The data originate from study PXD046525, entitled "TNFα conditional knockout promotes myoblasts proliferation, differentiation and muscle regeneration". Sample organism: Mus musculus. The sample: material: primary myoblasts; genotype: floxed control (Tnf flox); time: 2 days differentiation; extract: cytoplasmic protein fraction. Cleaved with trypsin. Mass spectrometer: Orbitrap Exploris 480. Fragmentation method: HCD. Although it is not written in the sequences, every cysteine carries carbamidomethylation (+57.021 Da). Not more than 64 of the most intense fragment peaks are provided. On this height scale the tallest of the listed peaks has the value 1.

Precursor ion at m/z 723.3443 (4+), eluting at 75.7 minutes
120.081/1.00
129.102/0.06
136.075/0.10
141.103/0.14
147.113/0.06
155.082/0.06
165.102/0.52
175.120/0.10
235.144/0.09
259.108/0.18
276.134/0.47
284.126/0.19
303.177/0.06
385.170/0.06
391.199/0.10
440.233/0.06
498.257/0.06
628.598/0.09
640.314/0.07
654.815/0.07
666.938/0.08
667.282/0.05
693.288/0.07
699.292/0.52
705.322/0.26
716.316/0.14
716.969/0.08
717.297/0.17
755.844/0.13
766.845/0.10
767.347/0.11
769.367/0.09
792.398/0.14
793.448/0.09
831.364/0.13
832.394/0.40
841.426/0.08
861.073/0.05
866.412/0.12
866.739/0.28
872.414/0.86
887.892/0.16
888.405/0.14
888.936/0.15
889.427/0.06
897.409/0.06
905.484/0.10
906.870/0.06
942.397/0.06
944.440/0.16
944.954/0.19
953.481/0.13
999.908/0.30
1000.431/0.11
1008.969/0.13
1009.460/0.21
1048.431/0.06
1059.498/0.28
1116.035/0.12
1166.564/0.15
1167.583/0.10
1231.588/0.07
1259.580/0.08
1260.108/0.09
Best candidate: FQPGETLTEILETPATNEQEAEHQR with a sodium ion in place of a proton (+21.982 Da) (unlocalised) [0.90]
Source protein: Ras GTPase-activating-like protein IQGAP1 (Iqgap1, Q9JKF1)
Location: 1398-1422
Organism: Mus musculus
Annotated peaks: 175.12 y1, 303.18 y2, 440.23 y3, 640.31 y5, 769.37 y6, 897.41 y7, 1048.43 y8, 716.32 y12²⁺, 766.85 y13²⁺, 831.36 y14²⁺, 887.89 y15²⁺, 944.44 y16²⁺, 1008.97 y17²⁺, 1059.50 y18²⁺, 1116.04 y19²⁺, 1166.56 y20²⁺, 1259.58 y22²⁺, 872.41 y23³⁺, 276.13 b2, 259.11 b2-NH3, 155.08 internal PG, 284.13 internal PGE, 385.17 internal PGET, 498.26 internal PGETL, 120.08 immonium F, 767.35 y13²⁺ isotope